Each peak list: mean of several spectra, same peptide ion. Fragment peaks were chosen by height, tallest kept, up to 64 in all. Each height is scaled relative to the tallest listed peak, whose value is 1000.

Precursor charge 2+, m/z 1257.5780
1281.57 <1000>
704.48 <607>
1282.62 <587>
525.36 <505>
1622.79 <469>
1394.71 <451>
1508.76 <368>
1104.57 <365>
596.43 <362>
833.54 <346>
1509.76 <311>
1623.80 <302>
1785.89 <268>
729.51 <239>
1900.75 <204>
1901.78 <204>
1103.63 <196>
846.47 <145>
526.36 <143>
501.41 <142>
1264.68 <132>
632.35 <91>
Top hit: SGLLTAADYNNLC[Carbamidomethyl]QC[Carbamidomethyl]ETLDDIK, probability 0.90
Elemental formula: C104H168N28O40S2 | Bonds covered: 8 of 21
Annotation: 525.36 (b6-H2O), 526.36 (b6-H2O M+1), 596.43 (b7-H2O), 704.48 (y6), 729.51 (b8), 833.54 (y7), 1103.63 (b11-NH3 or y9-H2O), 1104.57 (y9-NH3), 1264.68 (y10-NH3), 1281.57 (y10), 1282.62 (y10 M+1), 1394.71 (y11), 1508.76 (y12), 1509.76 (y12 M+1), 1622.79 (y13), 1623.80 (y13 M+1), 1785.89 (y14), 1900.75 (y15), 1901.78 (y15 M+1)

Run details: Biological source: Zea mays. For these spectra the fragmentation method was HCD. The fragment scans are low resolution (about ±0.5 m/z).